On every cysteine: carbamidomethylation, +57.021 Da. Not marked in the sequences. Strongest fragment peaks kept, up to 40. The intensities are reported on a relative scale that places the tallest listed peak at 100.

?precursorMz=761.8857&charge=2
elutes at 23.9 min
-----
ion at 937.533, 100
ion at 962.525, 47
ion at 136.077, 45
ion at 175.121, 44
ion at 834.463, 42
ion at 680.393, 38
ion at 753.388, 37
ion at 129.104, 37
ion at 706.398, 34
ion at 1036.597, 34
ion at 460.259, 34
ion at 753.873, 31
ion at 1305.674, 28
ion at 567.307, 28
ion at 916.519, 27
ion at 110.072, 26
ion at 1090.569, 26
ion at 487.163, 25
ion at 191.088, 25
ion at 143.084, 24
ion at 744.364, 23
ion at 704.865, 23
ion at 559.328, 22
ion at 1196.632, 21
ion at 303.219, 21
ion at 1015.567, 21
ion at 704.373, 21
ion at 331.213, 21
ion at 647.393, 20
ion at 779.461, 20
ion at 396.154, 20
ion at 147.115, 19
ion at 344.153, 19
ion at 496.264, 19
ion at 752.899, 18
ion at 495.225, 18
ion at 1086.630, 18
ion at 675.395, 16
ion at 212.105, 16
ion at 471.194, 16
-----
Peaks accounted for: 496.264 y4, 567.307 y5, 680.393 y6, 779.461 y7, 937.533 y9, 1036.597 y10, 1196.632 y11, 704.373 y13 2+, 487.163 b4, 460.259 y9-H2O 2+, 110.072 imm. H
Interpretation: DPNCVGTVLASRPH (prob. 99%)
Molecular formula: C63H103N21O21S
Precursor error: +13.8 ppm
Intensity explained: 33%
Cleavages seen: 8 of 13
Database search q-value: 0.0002
Protein match: DAZ-associated protein 1 (DAZAP1, Q96EP5)
Residues the ladder does not order: P2-N3, G6-T7, S11-H14

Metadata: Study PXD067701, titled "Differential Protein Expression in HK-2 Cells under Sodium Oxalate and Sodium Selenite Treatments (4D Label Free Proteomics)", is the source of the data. The origin of the sample is Homo sapiens. Conditions of this sample: strain: HK-2; material: cells; treatment: sodium oxalate. Proteolysis: trypsin. The peptide ions were fragmented by HCD; the mass spectrometer was Q Exactive.